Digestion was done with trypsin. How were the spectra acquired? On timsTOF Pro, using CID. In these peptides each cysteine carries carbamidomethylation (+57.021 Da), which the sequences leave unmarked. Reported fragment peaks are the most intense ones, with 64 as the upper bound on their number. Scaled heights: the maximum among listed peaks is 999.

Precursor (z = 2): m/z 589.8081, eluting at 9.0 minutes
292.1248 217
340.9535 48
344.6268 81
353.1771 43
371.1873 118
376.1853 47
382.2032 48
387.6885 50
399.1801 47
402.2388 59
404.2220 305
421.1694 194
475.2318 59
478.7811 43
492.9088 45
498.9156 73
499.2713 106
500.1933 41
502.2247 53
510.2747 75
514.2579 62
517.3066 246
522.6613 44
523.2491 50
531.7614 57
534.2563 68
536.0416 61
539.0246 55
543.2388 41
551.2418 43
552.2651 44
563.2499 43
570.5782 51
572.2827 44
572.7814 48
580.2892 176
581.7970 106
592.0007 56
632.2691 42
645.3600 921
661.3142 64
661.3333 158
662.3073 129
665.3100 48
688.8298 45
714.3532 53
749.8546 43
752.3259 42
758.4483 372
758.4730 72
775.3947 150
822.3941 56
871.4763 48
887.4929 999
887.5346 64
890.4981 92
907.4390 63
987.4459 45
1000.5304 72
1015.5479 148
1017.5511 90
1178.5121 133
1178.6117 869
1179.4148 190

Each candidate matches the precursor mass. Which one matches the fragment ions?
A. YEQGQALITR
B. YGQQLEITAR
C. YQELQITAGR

C

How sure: 99%
Identified fragments: 404.2220 = y4, 517.3066 = y5, 645.3600 = y6, 758.4483 = y7, 887.4929 = y8, 1015.5479 = y9, 292.1248 = b2, 421.1694 = b3, 534.2563 = b4, 662.3073 = b5, 775.3947 = b6, 499.2713 = y9-H2O++, 1178.6117 = p